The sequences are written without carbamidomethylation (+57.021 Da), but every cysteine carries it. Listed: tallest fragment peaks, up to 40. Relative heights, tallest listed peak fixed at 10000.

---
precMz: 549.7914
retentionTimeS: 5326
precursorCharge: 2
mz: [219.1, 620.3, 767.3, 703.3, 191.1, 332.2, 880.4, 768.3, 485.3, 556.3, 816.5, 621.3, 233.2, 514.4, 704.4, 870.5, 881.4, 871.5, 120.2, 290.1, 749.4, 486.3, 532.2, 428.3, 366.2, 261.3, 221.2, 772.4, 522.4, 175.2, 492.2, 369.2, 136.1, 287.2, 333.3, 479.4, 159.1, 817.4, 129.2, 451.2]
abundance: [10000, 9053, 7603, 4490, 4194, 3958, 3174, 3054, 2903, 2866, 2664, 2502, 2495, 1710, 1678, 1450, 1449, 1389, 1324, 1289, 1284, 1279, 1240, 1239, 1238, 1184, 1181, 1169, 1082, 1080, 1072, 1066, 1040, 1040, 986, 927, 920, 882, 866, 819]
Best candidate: FALFAGGM[Oxidation]LR (99%)
Mods: oxidation on M8
Elemental formula: C51H79N13O12S
Intensity explained: 54%
Annotated peaks: y1 at 175.2, a2 at 191.1, b2 at 219.1, b3 at 332.2, a4 at 451.2, y4 at 492.2, y5-17 or b5-18 at 532.2, y6 at 620.3, y6 13C at 621.3, y7 at 767.3, y7 13C at 768.3, y8 at 880.4, y8 13C at 881.4

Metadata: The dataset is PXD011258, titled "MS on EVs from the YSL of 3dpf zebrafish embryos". Organism of origin: Danio rerio. Recorded for this sample: material: extracellular vesicles. Protease: trypsin. Measured on LTQ Orbitrap (HCD). The fragment scans are low resolution (about ±0.5 m/z).